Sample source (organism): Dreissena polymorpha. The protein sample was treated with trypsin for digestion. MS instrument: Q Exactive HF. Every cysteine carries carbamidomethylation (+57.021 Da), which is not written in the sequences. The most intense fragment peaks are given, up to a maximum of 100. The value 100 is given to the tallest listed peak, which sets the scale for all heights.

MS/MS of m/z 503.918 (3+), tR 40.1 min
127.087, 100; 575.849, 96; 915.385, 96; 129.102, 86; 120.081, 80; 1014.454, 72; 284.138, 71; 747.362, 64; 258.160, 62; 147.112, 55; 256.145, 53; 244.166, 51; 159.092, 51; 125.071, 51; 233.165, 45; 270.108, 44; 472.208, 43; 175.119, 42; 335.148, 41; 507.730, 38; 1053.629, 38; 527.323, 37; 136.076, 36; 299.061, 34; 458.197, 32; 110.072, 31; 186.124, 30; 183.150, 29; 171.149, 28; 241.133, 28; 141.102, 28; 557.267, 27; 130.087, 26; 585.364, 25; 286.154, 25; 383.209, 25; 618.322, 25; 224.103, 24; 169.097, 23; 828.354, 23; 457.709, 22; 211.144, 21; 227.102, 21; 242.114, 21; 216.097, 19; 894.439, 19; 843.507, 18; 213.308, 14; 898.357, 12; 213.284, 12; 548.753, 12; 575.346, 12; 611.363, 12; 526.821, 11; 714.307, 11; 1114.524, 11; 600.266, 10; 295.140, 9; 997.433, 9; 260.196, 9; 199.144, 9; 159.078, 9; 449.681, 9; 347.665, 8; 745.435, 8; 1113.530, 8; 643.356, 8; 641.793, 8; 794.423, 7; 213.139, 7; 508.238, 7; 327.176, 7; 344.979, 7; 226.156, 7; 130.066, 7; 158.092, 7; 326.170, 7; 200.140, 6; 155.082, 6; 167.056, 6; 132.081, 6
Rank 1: IPWVVSNNQHCR [99%]
PTMs: only the fixed ones
Calculated monoisotopic mass: 1508.7307 Da
Bonds covered: 10 of 11
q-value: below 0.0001
Protein match: Uncharacterized protein (DPMN_039097, A0A9D4RP99)
Taxon: Dreissena polymorpha
Marked peaks: 915.385 -> y7; 1014.454 -> y8; 159.092 -> imm(W); 472.208 -> y3; 175.119 -> y1; 335.148 -> y2; 507.730 -> y8++; 458.197 -> y7++; 110.072 -> imm(H); 183.150 -> a2; 557.267 -> y9++; 383.209 -> PWV internal; 828.354 -> y6; 211.144 -> b2; 898.357 -> y7-NH3; 548.753 -> y9-NH3++; 714.307 -> y5; 600.266 -> y4; 997.433 -> y8-NH3; 449.681 -> y7-NH3++; 1113.530 -> y9; 641.793 -> y10-NH3++; 158.092 -> y1-NH3